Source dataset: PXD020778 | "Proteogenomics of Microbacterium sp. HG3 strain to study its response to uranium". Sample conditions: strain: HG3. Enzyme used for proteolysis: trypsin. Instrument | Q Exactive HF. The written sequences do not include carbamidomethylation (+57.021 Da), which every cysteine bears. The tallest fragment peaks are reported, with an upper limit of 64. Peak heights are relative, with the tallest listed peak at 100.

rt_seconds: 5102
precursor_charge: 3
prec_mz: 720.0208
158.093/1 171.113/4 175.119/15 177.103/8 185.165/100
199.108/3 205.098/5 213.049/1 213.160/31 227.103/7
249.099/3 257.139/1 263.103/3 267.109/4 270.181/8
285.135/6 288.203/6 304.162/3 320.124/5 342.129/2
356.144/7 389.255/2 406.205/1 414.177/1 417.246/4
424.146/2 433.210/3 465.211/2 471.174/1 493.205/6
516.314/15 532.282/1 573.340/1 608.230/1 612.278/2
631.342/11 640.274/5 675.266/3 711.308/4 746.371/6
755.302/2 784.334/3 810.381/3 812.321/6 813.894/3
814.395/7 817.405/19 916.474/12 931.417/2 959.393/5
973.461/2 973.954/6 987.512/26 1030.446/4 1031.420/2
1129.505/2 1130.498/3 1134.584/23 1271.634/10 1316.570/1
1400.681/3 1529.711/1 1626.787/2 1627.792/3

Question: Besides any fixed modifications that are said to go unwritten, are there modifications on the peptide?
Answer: Negative.

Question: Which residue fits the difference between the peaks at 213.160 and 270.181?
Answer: Peak-to-peak difference 57.021; matches glycine (G), residue mass 57.021.

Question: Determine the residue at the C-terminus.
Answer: Arginine, written R.

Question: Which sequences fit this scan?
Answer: VLGFDPEEHFAVADDVIER
Reliability: firm

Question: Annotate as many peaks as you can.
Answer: {"a2+": 185.165, "b2+": 213.160, "y9+": 987.512, "y10+": 1134.584, "y7+": 817.405, "y1+": 175.119, "y4+": 516.314, "y8+": 916.474, "y5+": 631.342, "y11+": 1271.634, "internal GF-CO": 177.103, "b3+": 270.181, "internal PEE": 356.144, "internal PE": 227.103, "y6+": 746.371, "internal PEEH": 493.205, "internal HF": 285.135, "internal GF": 205.098, "internal PEEHF": 640.274, "internal GFD": 320.124, "internal EH": 267.109, "internal PEEHFA": 711.308, "b4+": 417.246, "internal LG": 171.113, "y2+": 304.162, "internal PE-CO": 199.108, "y12+": 1400.681, "y14+ isotope": 1627.792, "internal LGFD": 433.210, "y14++": 813.894, "internal FD": 263.103, "internal EH-H2O": 249.099, "a4+": 389.255, "y14+": 1626.787, "internal DPE": 342.129, "b5+": 532.282, "y1-NH3+": 158.093, "y13+": 1529.711, "internal HF-CO": 257.139, "internal DPEE": 471.174, "internal EHF": 414.177}

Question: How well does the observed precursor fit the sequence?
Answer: The calculated m/z comes out at 720.0199, for an error of +1.3 ppm.

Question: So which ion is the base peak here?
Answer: That's a2+ at m/z 185.165, in other words the first 2 residues (VL), charge 1+, minus CO.

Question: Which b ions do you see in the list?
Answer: b2, b3, b4 and b5.

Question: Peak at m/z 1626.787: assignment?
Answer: The ion observed at m/z 1626.787 is y14+. It represents the last 14 residues (PEEHFAVADDVIER), charge 1+.